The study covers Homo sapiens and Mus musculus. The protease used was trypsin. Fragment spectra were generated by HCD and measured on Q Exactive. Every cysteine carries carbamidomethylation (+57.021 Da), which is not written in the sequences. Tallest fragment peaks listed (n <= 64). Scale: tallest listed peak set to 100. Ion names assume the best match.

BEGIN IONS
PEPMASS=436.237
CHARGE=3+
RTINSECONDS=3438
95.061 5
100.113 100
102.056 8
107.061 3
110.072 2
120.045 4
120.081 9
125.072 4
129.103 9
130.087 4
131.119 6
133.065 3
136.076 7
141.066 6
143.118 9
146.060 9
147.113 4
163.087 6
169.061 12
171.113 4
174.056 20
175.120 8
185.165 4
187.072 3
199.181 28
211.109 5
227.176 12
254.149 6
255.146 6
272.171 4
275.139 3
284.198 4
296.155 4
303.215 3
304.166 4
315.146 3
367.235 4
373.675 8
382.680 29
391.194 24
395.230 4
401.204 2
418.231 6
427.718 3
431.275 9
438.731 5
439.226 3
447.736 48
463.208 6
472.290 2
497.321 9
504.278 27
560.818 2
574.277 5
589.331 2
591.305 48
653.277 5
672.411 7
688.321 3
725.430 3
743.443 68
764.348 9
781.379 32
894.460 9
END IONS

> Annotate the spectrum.
147.113 y_1 +K, 303.215 y_2 +R, 431.275 y_3 +Q, 591.305 y_4 +C, 296.155 y_4 2+, 781.379 y_5 +W[Trp->Kynurenin], 391.194 y_5 2+, 894.460 y_6 +L, 447.736 y_6 2+, 504.278 y_7 2+ +L, 560.818 y_8 2+ +L, 589.331 y_9 2+ +G, 187.072 b_2 +EG, 129.103 y_1-H2O, 130.087 y_1-NH3, 574.277 y_4-NH3, 764.348 y_5-NH3, 382.680 y_5-NH3 2+, 439.226 y_6-NH3 2+, 169.061 b_2-H2O, 395.230 b_4-H2O, 102.056 a_1, 143.118 internal GL-CO, 171.113 internal GL, 199.181 internal LL-CO, 227.176 internal LL, 284.198 internal GLL, 304.166 internal LW[Trp->Kynurenin]

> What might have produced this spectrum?
1. EGLLLW[Trp->Kynurenin]CQRK, very likely, 90%